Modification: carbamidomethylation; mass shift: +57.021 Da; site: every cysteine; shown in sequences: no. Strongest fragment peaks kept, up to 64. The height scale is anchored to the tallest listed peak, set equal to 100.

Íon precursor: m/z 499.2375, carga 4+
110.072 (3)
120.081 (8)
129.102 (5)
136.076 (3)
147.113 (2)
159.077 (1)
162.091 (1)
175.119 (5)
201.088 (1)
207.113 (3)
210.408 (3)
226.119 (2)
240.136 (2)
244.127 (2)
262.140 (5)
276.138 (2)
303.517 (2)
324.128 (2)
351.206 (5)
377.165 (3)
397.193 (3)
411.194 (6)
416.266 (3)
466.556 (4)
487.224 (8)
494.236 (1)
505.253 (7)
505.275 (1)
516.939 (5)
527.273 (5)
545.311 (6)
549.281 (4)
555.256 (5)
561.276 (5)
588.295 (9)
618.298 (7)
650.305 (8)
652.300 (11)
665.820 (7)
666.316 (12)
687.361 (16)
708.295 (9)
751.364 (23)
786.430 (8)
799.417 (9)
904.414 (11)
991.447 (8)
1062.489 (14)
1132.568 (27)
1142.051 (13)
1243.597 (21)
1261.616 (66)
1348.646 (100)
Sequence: M[Oxidation]ATEHGEITSAVVM[Oxidation]KDDK (prob. 90%)
Chemical formula: C81H136N22O32S2
Monoisotopic mass: 1992.9132 Da
Precursor error: +3.8 ppm
Bonds covered: 6 of 17
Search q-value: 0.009
Neutral mass: 1992.921 Da
Stretches of unproven order: M1-V12
Peak identities:
147.11 → y1
262.14 → y2
377.17 → y3
505.25 → y4
652.30 → y5
751.36 → y6
129.10 → y1-H2O
244.13 → y2-H2O
588.30 → y5-CH4SO
687.36 → y6-CH4SO
786.43 → y7-CH4SO
708.30 → b7-CH4SO
110.07 → immonium H

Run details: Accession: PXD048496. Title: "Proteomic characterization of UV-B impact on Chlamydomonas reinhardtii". The specimen is from Chlamydomonas reinhardtii. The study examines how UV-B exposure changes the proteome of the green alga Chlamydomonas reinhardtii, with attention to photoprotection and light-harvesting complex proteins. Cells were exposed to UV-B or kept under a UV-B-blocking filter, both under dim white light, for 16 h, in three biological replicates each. Cells disrupted with glass beads; membrane-enriched pellet solubilized in SDS/Laemmli, stacked in NuPAGE gel, in-gel trypsin digestion; nanoLC-MS/MS on a C18 column with 120-min gradient, Q Exactive HF, label-free. Sample details: material: cells, membrane-enriched pellet; treatment: control (UV-B blocked); time: 16 h; medium: High Salt Medium. Proteins were digested with trypsin. The instrument was Q Exactive HF.